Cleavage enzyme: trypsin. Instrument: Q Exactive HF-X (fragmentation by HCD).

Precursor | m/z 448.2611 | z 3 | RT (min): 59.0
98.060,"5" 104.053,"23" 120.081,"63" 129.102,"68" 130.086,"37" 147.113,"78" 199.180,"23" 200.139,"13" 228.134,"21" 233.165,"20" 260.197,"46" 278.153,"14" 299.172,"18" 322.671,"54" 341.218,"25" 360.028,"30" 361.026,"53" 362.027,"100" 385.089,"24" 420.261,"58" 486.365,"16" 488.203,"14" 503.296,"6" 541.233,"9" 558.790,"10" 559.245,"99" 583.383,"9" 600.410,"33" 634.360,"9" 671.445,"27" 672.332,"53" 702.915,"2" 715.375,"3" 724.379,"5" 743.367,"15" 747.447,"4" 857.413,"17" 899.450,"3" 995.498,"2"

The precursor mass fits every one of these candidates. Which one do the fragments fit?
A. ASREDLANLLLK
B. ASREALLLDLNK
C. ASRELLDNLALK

Choose A, ASREDLANLLLK.

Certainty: very strong, 99%
Peak identities: 147.11 [y1], 260.20 [y2], 486.37 [y4], 600.41 [y5], 671.45 [y6], 559.25 [b5], 672.33 [b6], 743.37 [b7], 857.41 [b8], 129.10 [y1-18], 130.09 [y1-17], 583.38 [y5-17], 541.23 [b5-18], 715.38 [a7], 299.17 [int LAN], 341.22 [int NLL]